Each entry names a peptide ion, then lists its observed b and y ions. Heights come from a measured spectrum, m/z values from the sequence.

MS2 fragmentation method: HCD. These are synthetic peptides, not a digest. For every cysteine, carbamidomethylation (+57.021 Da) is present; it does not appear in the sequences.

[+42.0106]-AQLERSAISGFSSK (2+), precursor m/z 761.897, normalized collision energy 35
147.113 [690] "y1"
234.145 [920] "y2"
242.114 [610] "b2"
321.177 [860] "y3"
355.198 [210] "b3"
399.709 [50] "b7²⁺"
456.251 [50] "b8²⁺"
468.245 [200] "y4"
484.240 [130] "b4"
520.280 [90] "y10²⁺"
525.267 [280] "y5"
612.299 [480] "y6"
640.341 [210] "b5"
641.344 [70] "y12²⁺"
705.373 [80] "y13²⁺"
725.383 [100] "y7"
727.373 [120] "b6"
796.420 [120] "y8"
798.410 [530] "b7"
911.495 [630] "b8"
998.527 [330] "b9"
1039.553 [60] "y10"
1055.548 [1000] "b10"
1168.596 [80] "y11"
1202.616 [440] "b11"
1281.680 [120] "y12"
1289.648 [330] "b12"
1376.680 [210] "b13"

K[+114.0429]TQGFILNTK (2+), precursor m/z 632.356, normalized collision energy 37
147.113 [370] "y1"
248.160 [740] "y2"
344.193 [430] "b2"
362.203 [1000] "y3"
451.758 [50] "b7²⁺"
472.251 [170] "b3"
475.287 [970] "y4"
529.273 [150] "b4"
588.372 [430] "y5"
676.341 [180] "b5"
735.440 [170] "y6"
789.425 [210] "b6"
792.461 [680] "y7"
902.509 [250] "b7"
920.520 [350] "y8"
1021.568 [420] "y9"

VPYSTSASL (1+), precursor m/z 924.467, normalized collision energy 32
197.128 [1000] "b2"
219.134 [230] "y2"
290.171 [90] "y3"
360.192 [520] "b3"
377.203 [50] "y4"
447.224 [620] "b4"
478.251 [50] "y5"
548.271 [220] "b5"
565.283 [40] "y6"
635.304 [120] "b6"
706.341 [210] "b7"
793.373 [150] "b8"
825.399 [520] "y8"

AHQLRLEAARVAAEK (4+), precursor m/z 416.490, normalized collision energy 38
147.113 [470] "y1"
209.103 [1000] "b2"
259.153 [20] "y5²⁺"
276.155 [60] "y2"
303.677 [40] "b5²⁺"
337.162 [120] "b3"
347.193 [60] "y3"
382.888 [70] "b10³⁺"
405.239 [10] "y11³⁺"
408.240 [70] "y8²⁺"
415.911 [150] "b11³⁺"
418.230 [70] "y4"
424.741 [80] "b7²⁺"
439.590 [140] "b12³⁺"
442.933 [50] "y12³⁺"
450.246 [20] "b4"
460.259 [80] "b8²⁺"
472.762 [40] "y9²⁺"
485.619 [140] "y13³⁺"
495.778 [20] "b9²⁺"
506.283 [10] "b14³⁺"
517.298 [50] "y5"
529.304 [30] "y10²⁺"
531.306 [60] "y14³⁺"
573.828 [40] "b10²⁺"
606.347 [20] "b5"
607.354 [10] "y11²⁺"
623.362 [170] "b11²⁺"
658.881 [100] "b12²⁺"
694.399 [40] "b13²⁺"
719.431 [40] "b6"
727.926 [60] "y13²⁺"
744.436 [10] "y7"
815.473 [20] "y8"
848.474 [10] "b7"
944.516 [10] "y9"

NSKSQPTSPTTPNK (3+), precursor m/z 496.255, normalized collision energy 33
147.113 [70] "y1"
202.082 [90] "b2"
261.156 [80] "y2"
273.138 [30] "b5²⁺"
321.664 [30] "b6²⁺"
329.182 [540] "y6²⁺"
330.177 [60] "b3"
358.208 [840] "y3"
372.188 [80] "b7²⁺"
372.698 [70] "y7²⁺"
417.209 [60] "b4"
459.256 [220] "y4"
471.748 [70] "y9²⁺"
545.268 [450] "b5"
560.304 [220] "y5"
643.341 [30] "y12²⁺"
657.357 [1000] "y6"
686.857 [20] "y13²⁺"
743.368 [40] "b7"
744.389 [550] "y7"
830.400 [40] "b8"
845.436 [90] "y8"
942.489 [60] "y9"

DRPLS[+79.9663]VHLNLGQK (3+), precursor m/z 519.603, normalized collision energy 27
147.113 [625] "y1"
272.135 [188] "b2"
405.235 [475] "y7²⁺"
443.203 [100] "b7²⁺"
445.277 [150] "y4"
454.769 [375] "y8²⁺"
482.272 [237] "b4"
556.766 [275] "b9²⁺"
559.320 [538] "y5"
641.819 [213] "b11²⁺"
672.404 [1000] "y6"
721.387 [150] "y12²⁺"
809.463 [125] "y7"

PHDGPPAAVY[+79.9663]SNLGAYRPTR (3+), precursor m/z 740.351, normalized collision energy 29
175.119 [32] "y1"
235.119 [745] "b2"
265.164 [21] "y4²⁺"
350.146 [202] "b3"
373.219 [117] "y3"
382.214 [32] "y6²⁺"
407.167 [117] "b4"
410.725 [43] "y7²⁺"
672.310 [32] "b7"
689.319 [43] "y11²⁺"
774.372 [117] "y13²⁺"
809.891 [32] "y14²⁺"
858.417 [223] "y15²⁺"
906.943 [404] "y16²⁺"
923.917 [74] "b17²⁺"
935.454 [904] "y17²⁺"
992.967 [1000] "y18²⁺"
1061.497 [32] "y19²⁺"
1286.520 [32] "b12"

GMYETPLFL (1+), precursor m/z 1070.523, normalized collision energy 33
189.069 [110] "b2"
279.170 [1000] "y2"
352.133 [270] "b3"
392.254 [90] "y3"
481.175 [70] "b4"
489.307 [770] "y4"
582.223 [80] "b5"
590.355 [90] "y5"
679.276 [40] "b6"
792.360 [60] "b7"